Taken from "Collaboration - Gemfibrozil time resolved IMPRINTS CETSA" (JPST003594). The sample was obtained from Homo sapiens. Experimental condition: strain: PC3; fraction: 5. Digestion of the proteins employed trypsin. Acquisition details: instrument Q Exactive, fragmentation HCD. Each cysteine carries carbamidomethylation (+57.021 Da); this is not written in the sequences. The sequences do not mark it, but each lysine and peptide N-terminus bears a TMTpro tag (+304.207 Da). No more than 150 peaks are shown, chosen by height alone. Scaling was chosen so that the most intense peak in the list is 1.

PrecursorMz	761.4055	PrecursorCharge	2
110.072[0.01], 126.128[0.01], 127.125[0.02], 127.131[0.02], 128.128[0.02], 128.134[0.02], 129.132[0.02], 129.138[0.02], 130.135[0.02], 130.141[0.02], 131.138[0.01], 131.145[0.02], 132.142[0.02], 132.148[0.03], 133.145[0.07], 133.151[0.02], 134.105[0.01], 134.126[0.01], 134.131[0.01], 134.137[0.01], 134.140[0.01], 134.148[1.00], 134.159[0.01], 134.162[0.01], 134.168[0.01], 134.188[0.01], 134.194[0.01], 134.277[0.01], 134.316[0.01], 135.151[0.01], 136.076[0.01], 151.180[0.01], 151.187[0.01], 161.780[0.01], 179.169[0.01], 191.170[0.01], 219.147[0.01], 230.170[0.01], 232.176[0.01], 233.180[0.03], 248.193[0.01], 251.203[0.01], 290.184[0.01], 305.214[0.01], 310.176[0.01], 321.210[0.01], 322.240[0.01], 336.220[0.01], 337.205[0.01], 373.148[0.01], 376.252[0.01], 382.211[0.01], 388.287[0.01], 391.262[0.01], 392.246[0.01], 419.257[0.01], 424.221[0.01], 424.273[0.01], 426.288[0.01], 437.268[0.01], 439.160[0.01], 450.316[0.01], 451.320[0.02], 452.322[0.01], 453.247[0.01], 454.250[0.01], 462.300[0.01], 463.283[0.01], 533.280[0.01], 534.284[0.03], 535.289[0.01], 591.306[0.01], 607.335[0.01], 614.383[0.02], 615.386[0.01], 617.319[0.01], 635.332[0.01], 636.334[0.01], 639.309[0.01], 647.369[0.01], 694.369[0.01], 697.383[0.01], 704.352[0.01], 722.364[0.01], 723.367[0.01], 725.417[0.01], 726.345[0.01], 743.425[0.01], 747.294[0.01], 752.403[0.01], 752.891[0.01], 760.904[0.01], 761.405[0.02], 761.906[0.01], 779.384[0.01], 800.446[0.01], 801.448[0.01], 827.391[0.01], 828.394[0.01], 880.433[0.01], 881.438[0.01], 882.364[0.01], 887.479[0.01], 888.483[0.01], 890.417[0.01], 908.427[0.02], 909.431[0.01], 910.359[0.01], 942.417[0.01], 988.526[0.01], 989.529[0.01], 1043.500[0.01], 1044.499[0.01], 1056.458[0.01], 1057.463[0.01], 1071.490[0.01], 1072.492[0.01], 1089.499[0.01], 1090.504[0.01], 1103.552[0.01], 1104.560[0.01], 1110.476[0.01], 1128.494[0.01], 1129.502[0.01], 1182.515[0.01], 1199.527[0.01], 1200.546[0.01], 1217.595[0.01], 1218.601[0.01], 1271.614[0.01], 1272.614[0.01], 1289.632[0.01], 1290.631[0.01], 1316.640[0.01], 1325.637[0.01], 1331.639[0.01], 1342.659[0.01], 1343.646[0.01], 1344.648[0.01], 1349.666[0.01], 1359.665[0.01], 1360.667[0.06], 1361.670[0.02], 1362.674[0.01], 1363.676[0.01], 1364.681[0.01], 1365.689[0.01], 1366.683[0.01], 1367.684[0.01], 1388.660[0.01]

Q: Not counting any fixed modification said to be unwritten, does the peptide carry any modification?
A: Nope.

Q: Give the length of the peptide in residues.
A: The peptide is 8 residues long.

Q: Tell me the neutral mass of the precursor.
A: Result 1520.796 Da; calc: (m/z − 1.00728) × 2.

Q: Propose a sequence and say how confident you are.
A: NDTSGEYK, confident

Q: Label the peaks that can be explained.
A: y1 451.320, y2 614.383, y3 743.425, y4 800.446, y5 887.479, y6 988.526, y7 1103.552, b1 419.257, b2 534.284, b3 635.332, b4 722.364, b5 779.384, b6 908.427, b7 1071.490, y3-H2O 725.417, b3-H2O 617.319, b4-H2O 704.352, b6-H2O 890.417, a1 391.262, a3 607.335, a4 694.369, a6 880.433, a7 1043.500, p-H2O²⁺ 752.403, p-NH3²⁺ 752.891, p²⁺ 761.405, imm(Y) 136.076, intact tag 305.214, reporter 126.128, reporter 127.125, reporter 127.131, reporter 128.128, reporter 128.134, reporter 129.132, reporter 129.138, reporter 130.135, reporter 130.141, reporter 131.138, reporter 131.145, reporter 132.142, reporter 132.148, reporter 133.145, reporter 133.151, reporter 134.140, reporter 134.148, reporter 134.159, reporter 135.151, y1 iso1 452.322, b2 iso1 535.289, y2 iso1 615.386, b3 iso1 636.334, b4 iso1 723.367, p²⁺ iso1 761.906, y4 iso1 801.448, a6 iso1 881.438, y5 iso1 888.483, b6 iso1 909.431, y6 iso1 989.529, a7 iso1 1044.499, b7 iso1 1072.492, y7 iso1 1104.560